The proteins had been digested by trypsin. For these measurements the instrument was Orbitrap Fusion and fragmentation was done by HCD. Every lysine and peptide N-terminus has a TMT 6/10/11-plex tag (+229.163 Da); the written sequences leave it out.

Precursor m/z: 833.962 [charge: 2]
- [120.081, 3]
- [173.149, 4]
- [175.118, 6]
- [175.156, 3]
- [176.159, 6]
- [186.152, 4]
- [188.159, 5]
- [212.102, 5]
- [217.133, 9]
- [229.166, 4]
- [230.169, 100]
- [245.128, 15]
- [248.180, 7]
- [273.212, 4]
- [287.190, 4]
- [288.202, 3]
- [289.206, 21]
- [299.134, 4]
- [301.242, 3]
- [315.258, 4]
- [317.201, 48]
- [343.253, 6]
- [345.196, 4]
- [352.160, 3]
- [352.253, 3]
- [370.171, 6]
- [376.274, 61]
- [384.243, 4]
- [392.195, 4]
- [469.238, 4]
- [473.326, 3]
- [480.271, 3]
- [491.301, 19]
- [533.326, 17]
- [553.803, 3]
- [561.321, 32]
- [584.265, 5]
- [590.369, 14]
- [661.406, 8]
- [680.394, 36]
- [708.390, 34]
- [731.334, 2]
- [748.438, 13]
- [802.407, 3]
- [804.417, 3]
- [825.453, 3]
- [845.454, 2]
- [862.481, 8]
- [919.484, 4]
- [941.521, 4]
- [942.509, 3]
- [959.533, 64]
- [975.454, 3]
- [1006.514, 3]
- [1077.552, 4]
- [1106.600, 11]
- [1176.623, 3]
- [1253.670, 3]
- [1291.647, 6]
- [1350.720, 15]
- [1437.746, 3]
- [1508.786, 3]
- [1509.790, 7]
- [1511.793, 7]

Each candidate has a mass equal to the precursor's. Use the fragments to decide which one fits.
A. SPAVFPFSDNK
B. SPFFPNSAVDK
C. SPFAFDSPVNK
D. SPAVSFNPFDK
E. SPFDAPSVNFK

Final answer: B, SPFFPNSAVDK.

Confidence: almost certain, 99%
Peak assignments: {"Imm-F": 120.081, "int PN": 212.102, "int PF-CO": 217.133, "cleaved tag": 230.169, "int PF": 245.128, "a_1": 289.206, "int PNS": 299.134, "b_1": 317.201, "int PNSA": 370.171, "y_1": 376.274, "int PFF": 392.195, "int PNSAV": 469.238, "y_7++": 480.271, "y_2": 491.301, "a_3": 533.326, "y_8++": 553.803, "b_3": 561.321, "int PNSAVD": 584.265, "y_3": 590.369, "y_4": 661.406, "a_4": 680.394, "b_4": 708.390, "y_5": 748.438, "p-NH3++": 825.453, "y_6-NH3": 845.454, "y_6": 862.481, "b_6": 919.484, "y_7-H2O": 941.521, "y_7-NH3": 942.509, "y_7": 959.533, "b_7": 1006.514, "b_8": 1077.552, "y_8": 1106.600, "b_9": 1176.623, "y_9": 1253.670, "b_10": 1291.647, "y_10": 1350.720}